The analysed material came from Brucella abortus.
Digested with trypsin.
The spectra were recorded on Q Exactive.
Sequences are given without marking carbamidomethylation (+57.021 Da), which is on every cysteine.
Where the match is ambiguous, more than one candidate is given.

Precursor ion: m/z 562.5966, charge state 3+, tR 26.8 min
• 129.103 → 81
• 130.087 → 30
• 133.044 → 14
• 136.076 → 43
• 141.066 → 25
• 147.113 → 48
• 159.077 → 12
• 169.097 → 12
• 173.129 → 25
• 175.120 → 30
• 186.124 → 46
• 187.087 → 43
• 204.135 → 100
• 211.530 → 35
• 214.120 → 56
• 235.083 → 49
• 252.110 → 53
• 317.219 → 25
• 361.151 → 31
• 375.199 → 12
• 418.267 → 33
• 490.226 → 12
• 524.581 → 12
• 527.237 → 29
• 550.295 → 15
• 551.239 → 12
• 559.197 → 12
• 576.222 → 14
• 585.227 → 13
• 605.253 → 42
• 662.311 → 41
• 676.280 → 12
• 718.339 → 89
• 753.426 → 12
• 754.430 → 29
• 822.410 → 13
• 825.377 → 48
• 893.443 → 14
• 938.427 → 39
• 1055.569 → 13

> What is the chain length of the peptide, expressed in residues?
Length: 15 residues.

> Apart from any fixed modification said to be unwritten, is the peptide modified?
No, none to report.

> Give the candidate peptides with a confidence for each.
NHGAFHEDCTVTIGK, 0.99

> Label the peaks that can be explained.
147.113	y1
204.135	y2
317.219	y3
418.267	y4
893.443	y8
524.581	y14+++
252.110	b2
527.237	b5
585.227	b10++
129.103	y1-H2O
130.087	y1-NH3
186.124	y2-H2O
235.083	b2-NH3
576.222	b10-H2O++
676.280	b12-H2O++
133.044	C(cam) immonium
Likely also present: ADGYIDDAER (2+, m/z 562.75): y1 175.120, y3 375.199, y4 490.226, y5 605.253, y6 718.339, y8 938.427